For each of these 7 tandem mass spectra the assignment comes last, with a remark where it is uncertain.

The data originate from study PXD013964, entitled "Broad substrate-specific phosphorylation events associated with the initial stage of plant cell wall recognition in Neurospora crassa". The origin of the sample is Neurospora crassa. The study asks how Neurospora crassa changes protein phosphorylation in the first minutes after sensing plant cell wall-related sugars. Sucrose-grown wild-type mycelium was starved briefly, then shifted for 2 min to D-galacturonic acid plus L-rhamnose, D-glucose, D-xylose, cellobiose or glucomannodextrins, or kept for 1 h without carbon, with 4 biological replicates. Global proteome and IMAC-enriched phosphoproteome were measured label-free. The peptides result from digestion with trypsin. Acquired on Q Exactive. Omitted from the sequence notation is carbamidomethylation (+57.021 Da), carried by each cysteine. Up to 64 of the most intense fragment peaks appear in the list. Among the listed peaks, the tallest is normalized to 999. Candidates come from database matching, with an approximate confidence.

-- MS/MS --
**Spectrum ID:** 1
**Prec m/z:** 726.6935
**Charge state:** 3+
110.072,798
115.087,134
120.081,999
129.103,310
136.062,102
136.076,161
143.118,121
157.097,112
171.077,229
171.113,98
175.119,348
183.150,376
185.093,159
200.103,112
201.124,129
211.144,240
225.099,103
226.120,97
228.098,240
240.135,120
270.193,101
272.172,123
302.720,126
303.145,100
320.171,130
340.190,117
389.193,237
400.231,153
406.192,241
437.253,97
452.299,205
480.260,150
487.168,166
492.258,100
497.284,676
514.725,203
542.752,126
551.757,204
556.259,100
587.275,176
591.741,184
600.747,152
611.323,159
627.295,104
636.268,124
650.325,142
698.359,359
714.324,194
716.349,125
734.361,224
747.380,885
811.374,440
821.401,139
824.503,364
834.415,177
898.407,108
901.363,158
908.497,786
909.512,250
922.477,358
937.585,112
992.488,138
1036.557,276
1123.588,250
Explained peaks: 120.081 immonium F, 175.119 y1, 270.193 b2, 406.192 y7^2+, 452.299 b4-H3PO4, 492.258 y4-CH4SO, 556.259 y4, 627.295 y5, 650.325 y6-CH4SO, 714.324 y6, 734.361 b6-H2O, 747.380 y7-CH4SO, 811.374 y7, 824.503 b8-H3PO4, 834.415 y8-CH4SO, 898.407 y8, 922.477 b8, 937.585 b9-H3PO4
Proposed peptides:
1) RLS[+79.9663]ITTLGLSGTSPSASFM[+15.9949]R, strong, 90%
2) RLSIT[+79.9663]TLGLSGTSPSASFM[+15.9949]R, very weak, 5%
Localization is not certain.
Explained intensity: 35%

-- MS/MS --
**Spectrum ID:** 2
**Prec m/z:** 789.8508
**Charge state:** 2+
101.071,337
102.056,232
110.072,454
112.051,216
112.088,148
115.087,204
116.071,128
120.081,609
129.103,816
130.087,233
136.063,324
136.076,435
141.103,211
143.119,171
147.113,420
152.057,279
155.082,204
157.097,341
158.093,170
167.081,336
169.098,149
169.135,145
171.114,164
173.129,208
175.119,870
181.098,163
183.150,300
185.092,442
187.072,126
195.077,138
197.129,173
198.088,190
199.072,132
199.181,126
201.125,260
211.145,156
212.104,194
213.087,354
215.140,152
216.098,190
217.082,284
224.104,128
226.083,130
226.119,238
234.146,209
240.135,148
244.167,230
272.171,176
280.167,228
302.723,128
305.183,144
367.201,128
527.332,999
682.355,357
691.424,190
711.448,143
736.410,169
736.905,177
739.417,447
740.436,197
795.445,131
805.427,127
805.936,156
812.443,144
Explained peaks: 120.081 immonium F, 129.103 y1-H2O, 130.087 y1-NH3, 147.113 y1, 157.097 a2, 167.081 b2-H2O, 185.092 b2, 234.146 y2, 280.167 b3-H2O, 305.183 y3, 367.201 b4-H3PO4
Proposed peptides:
1) SPLS[+79.9663]PM[+15.9949]FSMSLASK, weak, 40%
2) SPLS[+79.9663]PMFSM[+15.9949]SLASK, very weak, 25%
3) SPLSPM[+15.9949]FS[+79.9663]MSLASK, very weak, 10%
4) S[+79.9663]PLSPM[+15.9949]FSMSLASK, very weak, 10%
Localization is not certain.

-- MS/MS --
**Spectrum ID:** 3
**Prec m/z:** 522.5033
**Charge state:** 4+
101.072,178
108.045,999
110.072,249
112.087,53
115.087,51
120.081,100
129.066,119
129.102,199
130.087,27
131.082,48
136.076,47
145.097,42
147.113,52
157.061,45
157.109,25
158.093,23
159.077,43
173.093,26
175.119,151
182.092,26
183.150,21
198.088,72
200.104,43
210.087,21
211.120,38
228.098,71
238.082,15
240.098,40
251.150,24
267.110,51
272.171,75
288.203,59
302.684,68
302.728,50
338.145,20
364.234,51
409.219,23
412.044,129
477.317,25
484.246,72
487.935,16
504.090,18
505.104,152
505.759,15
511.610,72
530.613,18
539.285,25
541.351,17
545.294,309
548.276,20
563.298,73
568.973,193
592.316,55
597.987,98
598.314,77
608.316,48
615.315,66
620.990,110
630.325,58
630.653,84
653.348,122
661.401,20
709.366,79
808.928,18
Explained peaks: 101.072 a2, 110.072 immonium H, 112.087 immonium R-NH3, 129.066 b2, 157.109 y1-H2O, 158.093 y1-NH3, 175.119 y1, 198.088 b3-H3PO4, 272.171 y2, 484.246 y9^2+, 487.935 y13^3+, 511.610 y14^3+, 545.294 y15^3+, 548.276 y10^2+, 568.973 y16^3+, 597.987 y17^3+, 653.348 y12^2+, 808.928 y15-NH3^2+
Proposed peptides:
1) GAS[+79.9663]SATARPIQSGGSHNRPR, weak, 55%
2) GASS[+79.9663]ATARPIQSGGSHNRPR, very weak, 30%
3) GASSAT[+79.9663]ARPIQSGGSHNRPR, very weak, 15%
Localization is not certain.

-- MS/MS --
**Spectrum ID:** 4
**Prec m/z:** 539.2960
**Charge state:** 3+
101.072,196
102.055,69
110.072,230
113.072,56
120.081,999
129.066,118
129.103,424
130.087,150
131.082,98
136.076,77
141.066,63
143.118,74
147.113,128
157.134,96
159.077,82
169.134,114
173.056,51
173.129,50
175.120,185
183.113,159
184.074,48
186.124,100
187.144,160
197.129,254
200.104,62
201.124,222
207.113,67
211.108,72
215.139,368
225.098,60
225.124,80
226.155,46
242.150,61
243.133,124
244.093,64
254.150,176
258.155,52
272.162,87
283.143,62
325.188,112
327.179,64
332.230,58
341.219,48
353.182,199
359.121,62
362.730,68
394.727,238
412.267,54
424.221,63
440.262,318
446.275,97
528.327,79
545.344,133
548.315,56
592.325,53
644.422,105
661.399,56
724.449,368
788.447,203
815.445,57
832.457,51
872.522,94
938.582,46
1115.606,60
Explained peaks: 102.055 immonium E, 129.103 y1-H2O, 130.087 y1-NH3, 131.082 a2, 141.066 b2-H2O, 147.113 y1, 159.077 b2, 254.150 b3-H2O, 272.162 b3, 332.230 y3, 446.275 y4, 545.344 y5, 872.522 y8, 1115.606 y11
Proposed peptides:
1) GTIEVDGADLVVNGKK as its M+1 isotope, strong, 90%
Explained intensity: 21%

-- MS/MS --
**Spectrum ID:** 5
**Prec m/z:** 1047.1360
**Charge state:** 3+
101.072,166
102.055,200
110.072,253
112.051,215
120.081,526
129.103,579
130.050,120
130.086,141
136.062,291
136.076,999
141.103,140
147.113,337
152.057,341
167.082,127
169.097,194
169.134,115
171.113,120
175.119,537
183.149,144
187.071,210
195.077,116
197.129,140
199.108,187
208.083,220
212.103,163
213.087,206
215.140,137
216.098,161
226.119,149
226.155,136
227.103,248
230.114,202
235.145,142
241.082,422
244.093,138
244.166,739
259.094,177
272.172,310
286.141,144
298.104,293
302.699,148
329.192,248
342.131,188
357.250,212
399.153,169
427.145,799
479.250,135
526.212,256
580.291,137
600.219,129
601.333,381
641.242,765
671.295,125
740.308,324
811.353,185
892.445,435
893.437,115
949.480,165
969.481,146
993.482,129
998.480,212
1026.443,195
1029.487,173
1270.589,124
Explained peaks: 102.055 immonium E, 120.081 immonium F, 129.103 y1-H2O, 130.086 y1-NH3, 136.076 immonium Y, 147.113 y1, 479.250 y5, 580.291 y6, 671.295 b5, 740.308 b6-H2O, 892.445 y9, 993.482 y10, 1026.443 b9-H2O, 1270.589 y12
Proposed peptides:
1) RS[+79.9663]TFVSNATYVDGEYVYNTPNTTGSSTK, weak, 50%
2) RST[+79.9663]FVSNATYVDGEYVYNTPNTTGSSTK, very weak, 30%
3) RSTFVS[+79.9663]NATYVDGEYVYNTPNTTGSSTK, very weak, 5%
Localization is not certain.

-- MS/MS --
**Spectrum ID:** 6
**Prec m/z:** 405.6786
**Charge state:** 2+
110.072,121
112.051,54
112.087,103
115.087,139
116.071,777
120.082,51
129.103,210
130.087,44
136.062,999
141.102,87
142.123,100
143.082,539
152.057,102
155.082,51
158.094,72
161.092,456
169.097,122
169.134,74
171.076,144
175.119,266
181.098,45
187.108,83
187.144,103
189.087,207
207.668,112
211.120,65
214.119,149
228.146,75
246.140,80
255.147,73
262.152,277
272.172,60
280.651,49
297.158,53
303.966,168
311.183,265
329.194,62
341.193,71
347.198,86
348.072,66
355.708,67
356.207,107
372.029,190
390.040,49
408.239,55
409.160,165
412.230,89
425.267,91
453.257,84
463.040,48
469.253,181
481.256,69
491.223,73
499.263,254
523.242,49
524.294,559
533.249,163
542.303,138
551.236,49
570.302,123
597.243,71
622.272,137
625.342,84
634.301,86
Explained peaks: 112.087 immonium R-NH3, 115.087 a2, 143.082 b2, 158.094 y1-NH3, 175.119 y1, 214.119 b3, 341.193 y3-H3PO4, 412.230 y4-H3PO4, 499.263 y5-H3PO4, 570.302 y6-H3PO4, 597.243 y5
Proposed peptides:
1) AAASAPS[+79.9663]R, weak, 50%
2) AAAS[+79.9663]APSR, weak, 45%
Localization is not certain.

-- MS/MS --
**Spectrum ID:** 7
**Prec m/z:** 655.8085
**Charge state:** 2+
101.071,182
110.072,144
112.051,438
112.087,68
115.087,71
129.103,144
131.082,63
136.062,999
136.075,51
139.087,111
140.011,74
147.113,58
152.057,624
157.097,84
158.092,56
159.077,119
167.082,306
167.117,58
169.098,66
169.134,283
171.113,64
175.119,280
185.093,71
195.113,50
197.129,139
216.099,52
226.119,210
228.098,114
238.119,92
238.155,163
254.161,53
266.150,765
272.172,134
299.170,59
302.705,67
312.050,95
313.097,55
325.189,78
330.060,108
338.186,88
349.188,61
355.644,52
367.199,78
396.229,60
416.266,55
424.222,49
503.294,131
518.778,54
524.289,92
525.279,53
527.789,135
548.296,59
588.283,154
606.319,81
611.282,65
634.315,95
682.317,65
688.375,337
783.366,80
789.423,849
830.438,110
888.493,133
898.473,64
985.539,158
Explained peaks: 101.071 immonium Q, 112.087 immonium R-NH3, 131.082 a2, 158.092 y1-NH3, 159.077 b2, 175.119 y1, 228.098 b3-H3PO4, 416.266 y4, 424.222 b5-H3PO4, 503.294 y5, 527.789 y11-H3PO4^2+, 688.375 y7, 789.423 y8, 888.493 y9, 985.539 y10
Proposed peptides:
1) SAS[+79.9663]PVTGQSGLAR, very strong, 98%
Explained intensity: 28%
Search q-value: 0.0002